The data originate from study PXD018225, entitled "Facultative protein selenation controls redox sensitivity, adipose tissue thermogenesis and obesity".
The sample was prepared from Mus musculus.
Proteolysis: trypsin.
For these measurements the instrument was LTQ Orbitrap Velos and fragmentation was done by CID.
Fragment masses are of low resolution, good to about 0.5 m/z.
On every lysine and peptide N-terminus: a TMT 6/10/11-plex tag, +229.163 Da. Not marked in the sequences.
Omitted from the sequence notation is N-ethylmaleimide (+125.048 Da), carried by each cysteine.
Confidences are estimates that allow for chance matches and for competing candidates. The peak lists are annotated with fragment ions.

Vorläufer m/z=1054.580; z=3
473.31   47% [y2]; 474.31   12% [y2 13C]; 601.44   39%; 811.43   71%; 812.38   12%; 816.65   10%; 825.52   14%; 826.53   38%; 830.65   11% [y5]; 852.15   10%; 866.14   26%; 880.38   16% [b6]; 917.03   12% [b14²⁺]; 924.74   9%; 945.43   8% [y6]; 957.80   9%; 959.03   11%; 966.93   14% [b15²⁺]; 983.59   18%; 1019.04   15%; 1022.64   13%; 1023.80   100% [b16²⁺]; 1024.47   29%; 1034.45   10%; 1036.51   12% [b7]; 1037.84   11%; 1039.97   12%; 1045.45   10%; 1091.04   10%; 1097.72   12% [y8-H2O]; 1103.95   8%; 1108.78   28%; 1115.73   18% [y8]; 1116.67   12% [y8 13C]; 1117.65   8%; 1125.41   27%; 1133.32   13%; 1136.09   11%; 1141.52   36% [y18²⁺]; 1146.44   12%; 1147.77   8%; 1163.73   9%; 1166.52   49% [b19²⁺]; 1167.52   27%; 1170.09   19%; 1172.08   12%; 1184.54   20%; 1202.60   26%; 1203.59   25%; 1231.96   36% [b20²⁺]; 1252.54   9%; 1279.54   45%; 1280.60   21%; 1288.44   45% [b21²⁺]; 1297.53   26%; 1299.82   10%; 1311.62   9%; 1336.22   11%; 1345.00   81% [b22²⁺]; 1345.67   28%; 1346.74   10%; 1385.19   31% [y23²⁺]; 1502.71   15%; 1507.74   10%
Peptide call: YPGAFDRPELQ(+0.98)QVTVDGLDMLIPK
ID confidence: 40%
Close rivals: YPGAFDRPELQQ(+0.98)VTVDGLDMLIPK - 35%; YPGAFDRPELQQVTVDGLDMLIPK via the M+1 peak - 15%
Protein: Ribitol-5-phosphate transferase FKTN (Fktn, Q8R507)
Organism: Mus musculus